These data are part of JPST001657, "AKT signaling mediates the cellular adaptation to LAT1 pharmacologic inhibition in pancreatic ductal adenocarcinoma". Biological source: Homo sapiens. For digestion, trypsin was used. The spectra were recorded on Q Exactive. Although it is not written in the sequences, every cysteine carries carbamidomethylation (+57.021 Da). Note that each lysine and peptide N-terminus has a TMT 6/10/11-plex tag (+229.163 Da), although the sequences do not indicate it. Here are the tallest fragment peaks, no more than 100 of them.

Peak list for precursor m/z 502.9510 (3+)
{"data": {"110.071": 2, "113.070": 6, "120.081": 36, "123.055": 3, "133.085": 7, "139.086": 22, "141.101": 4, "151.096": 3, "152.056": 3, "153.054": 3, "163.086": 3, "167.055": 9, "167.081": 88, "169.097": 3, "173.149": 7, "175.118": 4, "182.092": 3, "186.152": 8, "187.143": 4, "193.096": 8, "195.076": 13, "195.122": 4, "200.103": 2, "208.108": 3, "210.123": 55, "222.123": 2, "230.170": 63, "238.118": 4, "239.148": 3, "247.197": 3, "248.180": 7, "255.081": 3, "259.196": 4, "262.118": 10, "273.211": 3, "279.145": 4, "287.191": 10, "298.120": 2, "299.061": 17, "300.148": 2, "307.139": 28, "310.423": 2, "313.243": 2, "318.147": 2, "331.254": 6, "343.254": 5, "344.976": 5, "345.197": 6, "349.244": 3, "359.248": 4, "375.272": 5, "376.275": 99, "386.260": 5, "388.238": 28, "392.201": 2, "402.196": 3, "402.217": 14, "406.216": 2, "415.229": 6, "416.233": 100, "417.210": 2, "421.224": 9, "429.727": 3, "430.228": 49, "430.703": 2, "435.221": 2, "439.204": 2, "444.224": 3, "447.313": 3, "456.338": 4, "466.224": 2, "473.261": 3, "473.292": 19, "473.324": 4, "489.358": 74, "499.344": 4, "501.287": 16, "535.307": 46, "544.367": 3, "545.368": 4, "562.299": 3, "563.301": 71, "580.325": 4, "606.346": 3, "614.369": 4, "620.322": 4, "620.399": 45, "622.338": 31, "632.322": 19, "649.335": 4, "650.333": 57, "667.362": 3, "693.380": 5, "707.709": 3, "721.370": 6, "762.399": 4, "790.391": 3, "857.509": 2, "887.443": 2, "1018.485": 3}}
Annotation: 376.275 [y(1) +K] | 489.358 [y(2) +L] | 620.399 [y(3) +M] | 857.509 [y(6) +AS[Dehydrated]P] | 287.191 [b(1) +G] | 416.233 [b(2) +E] | 563.301 [b(3) +F] | 650.333 [b(4) +S] | 721.370 [b(5) +A] | 790.391 [b(6) +S[Dehydrated]] | 887.443 [b(7) +P] | 1018.485 [b(8) +M] | 359.248 [y(1)-NH3] | 632.322 [b(4)-H2O] | 259.196 [a(1)] | 388.238 [a(2)] | 535.307 [a(3)] | 622.338 [a(4)] | 762.399 [a(6)] | 139.086 [internal S[Dehydrated]P-CO] | 167.081 [internal S[Dehydrated]P] | 238.118 [internal AS[Dehydrated]P] | 298.120 [internal S[Dehydrated]PM] | 120.081 [F immonium] | 230.170 [tag ion]
Suggested sequence: GEFSAS[Dehydrated]PMLK - highly likely
Calculated mass: 1505.8318 Da | Bonds covered: 9 of 9